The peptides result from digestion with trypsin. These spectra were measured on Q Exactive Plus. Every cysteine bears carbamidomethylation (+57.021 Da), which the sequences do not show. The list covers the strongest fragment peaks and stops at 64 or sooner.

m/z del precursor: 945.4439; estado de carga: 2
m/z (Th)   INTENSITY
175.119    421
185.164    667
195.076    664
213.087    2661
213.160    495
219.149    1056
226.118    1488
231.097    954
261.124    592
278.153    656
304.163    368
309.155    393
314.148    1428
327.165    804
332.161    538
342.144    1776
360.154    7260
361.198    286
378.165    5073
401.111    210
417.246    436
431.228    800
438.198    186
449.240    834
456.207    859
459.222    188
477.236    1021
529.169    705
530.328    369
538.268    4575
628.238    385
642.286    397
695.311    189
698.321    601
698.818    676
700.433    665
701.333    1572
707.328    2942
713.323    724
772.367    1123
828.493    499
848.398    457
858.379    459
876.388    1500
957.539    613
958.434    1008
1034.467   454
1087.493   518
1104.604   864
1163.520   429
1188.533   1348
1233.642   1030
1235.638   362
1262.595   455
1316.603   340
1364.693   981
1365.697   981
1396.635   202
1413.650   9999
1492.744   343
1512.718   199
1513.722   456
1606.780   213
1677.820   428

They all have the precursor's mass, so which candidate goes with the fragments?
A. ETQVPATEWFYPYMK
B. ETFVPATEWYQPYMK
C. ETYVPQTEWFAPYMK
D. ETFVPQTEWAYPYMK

It is D, ETFVPQTEWAYPYMK.

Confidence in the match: 0.99
Annotation:
ion	m/z
b2-H2O	213.087
internal-PQ	226.118
b2	231.097
y2-NH3	261.124
y2	278.153
internal-PQT-H2O	309.155
internal-PQT	327.165
internal-AYP	332.161
b3-H2O	360.154
b3	378.165
a4	449.240
internal-PQTE	456.207
b4-H2O	459.222
b4	477.236
y4	538.268
internal-PQTEW	642.286
y11-H2O++	698.321
y11-NH3++	698.818
y5	701.333
y11++	707.328
internal-PQTEWA	713.323
y6	772.367
y8	1087.493
y9	1188.533
y10	1316.603
y11-NH3	1396.635
y11	1413.650
y12	1512.718